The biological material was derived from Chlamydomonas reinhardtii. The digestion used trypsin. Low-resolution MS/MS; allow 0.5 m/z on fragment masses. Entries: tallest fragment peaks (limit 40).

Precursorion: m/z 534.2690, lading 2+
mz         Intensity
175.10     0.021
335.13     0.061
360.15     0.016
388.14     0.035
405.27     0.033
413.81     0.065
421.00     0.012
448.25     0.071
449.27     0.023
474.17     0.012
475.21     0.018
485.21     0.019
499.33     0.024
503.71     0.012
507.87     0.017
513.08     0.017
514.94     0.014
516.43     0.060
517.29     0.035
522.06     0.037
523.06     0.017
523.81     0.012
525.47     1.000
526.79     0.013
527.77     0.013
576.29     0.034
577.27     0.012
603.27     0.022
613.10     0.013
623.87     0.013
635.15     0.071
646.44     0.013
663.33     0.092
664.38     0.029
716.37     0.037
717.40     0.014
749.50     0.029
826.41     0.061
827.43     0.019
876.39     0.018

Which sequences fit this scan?
#1 QLYSQLC[Carbamidomethyl]R [99%]

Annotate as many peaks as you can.
175.10 y1 | 335.13 y2 | 388.14 b3-17 | 405.27 b3 | 413.81 y6(2+) | 448.25 y3 | 449.27 y3 iso1 | 525.47 prec-18(2+) | 576.29 y4 | 577.27 y4 iso1 | 603.27 b5-17 | 663.33 y5 | 664.38 y5 iso1 | 716.37 b6-17 | 717.40 b6-17 iso1 | 826.41 y6 | 827.43 y6 iso1

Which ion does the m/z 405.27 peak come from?
The ion b3 accounts for m/z 405.27: the first 3 residues (QLY), charge 1+.